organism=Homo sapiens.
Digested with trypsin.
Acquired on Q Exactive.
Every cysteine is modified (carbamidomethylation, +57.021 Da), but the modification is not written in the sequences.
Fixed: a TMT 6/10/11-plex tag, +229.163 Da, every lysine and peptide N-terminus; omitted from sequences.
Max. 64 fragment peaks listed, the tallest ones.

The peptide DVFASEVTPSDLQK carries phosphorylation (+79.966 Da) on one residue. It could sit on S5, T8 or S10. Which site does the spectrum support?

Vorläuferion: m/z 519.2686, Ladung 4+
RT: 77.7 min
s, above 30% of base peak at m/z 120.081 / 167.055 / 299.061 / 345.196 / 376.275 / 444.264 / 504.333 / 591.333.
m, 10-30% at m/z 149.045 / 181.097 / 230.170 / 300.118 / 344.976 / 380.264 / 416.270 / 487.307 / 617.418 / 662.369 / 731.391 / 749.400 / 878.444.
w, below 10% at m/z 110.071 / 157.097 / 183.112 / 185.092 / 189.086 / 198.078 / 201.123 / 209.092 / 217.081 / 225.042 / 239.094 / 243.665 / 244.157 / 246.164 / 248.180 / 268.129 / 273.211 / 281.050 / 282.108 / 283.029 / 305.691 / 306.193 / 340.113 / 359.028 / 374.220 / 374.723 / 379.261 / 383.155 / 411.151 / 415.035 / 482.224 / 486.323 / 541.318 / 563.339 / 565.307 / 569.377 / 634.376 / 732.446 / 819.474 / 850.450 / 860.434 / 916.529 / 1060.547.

The site is T8, and the peptide is written DVFASEVT(ph)PSDLQK. y5 at 819.474 and y6 at 916.529 can be matched with the modification on T8, but not with it on S10. Modification at T8 explains b5 at 749.400 and b6 at 878.444; modification at S5 does not.

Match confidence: very strong
Fragment matches:
y1: 376.275
y2: 504.333
y3: 617.418
y4: 732.446
y5: 819.474
y6: 916.529
b1: 345.196
b2: 444.264
b3: 591.333
b4: 662.369
b5: 749.400
b6: 878.444
y2-H2O: 486.323
y2-NH3: 487.307
y2-NH3^2: 244.157
b5-H2O: 731.391
b6-H2O: 860.434
b8-H3PO4: 1060.547
a2: 416.270
a3: 563.339
a4: 634.376
a6: 850.450
internal-PS-CO: 157.097
internal-PS: 185.092
internal-SE-CO: 189.086
internal-SE: 217.081
internal-PSD-H2O: 282.108
internal-PSD: 300.118
imm(F): 120.081
intact tag: 230.170